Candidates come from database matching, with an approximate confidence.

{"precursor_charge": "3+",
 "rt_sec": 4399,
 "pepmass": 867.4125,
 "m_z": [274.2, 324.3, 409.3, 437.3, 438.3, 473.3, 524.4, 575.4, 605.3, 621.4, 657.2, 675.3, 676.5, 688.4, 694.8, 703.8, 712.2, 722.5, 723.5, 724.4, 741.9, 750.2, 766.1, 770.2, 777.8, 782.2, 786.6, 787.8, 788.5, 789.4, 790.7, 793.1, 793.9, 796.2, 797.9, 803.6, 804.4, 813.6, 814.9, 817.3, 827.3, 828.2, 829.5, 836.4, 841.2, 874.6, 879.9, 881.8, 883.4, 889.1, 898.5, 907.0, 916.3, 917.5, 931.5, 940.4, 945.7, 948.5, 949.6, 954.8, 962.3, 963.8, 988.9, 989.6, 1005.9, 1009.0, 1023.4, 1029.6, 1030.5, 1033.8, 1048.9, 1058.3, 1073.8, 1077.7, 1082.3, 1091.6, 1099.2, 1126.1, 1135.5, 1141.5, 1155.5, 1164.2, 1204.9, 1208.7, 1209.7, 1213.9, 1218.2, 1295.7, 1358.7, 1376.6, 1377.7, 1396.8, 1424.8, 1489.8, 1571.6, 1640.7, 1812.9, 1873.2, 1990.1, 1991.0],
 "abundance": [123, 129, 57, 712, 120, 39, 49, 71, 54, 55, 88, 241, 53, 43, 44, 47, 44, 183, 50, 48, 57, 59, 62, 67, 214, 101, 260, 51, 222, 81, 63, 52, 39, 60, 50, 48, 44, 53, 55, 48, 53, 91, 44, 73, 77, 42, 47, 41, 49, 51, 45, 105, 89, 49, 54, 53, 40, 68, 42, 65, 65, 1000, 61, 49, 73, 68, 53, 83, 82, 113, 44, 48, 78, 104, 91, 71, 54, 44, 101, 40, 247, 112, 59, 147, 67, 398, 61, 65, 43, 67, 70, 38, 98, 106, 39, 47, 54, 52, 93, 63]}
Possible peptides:
1. IPLIPSTPEEMSEM[+15.9949]LQLC[+47.9847]SYVR 80%
2. IPLIPSTPEEM[+15.9949]SEMLQLC[+47.9847]SYVR 5%
These differ only in where the modification sits.
Precursor neutral mass: 2599.216 Da
Labelled peaks (first sequence):
| m/z | ion |
|---|---|
| 274.2 | y2 |
| 437.3 | y3 |
| 524.4 | y4 |
| 675.3 | y5 |
| 788.5 | y6 |
| 916.3 | y7 |
| 1029.6 | y8 |
| 1033.8 | y17++ |
| 324.3 | b3 |
| 621.4 | b6 |
| 722.5 | b7 |
| 948.5 | b9 |
| 1077.7 | b10 |
| 1208.7 | b11 |
| 1295.7 | b12 |
| 1424.8 | b13 |
| 786.6 | b14++ |
| 1812.9 | b16 |
| 907.0 | b16++ |
| 963.8 | b17++ |
| 1164.2 | b20++ |
| 1213.9 | b21++ |
| 409.3 | a4 |
| 777.8 | b14-H2O++ or b14-NH3++ |
| 1082.3 | y18++ or b19++ |
| 438.3 | y3 isotope |
| 676.5 | y5 isotope |
| 723.5 | b7 isotope |
| 789.4 | y6 isotope |
| 917.5 | y7 isotope |
| 949.6 | b9 isotope |
| 1209.7 | b11 isotope |

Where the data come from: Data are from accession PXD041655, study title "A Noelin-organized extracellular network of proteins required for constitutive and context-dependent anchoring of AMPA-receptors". Species in the dataset: Mus musculus and Rattus norvegicus. The sample: method: Orbitrap Elite, nanoLC-MS/MS, CID top-10, positive; genotype: wild type; treatment: affinity purification with anti-GluA1-4 antibody mix. For digestion, trypsin was used. Dissociation method: CID. Fragments were measured at unit resolution, so match them within 0.5 m/z.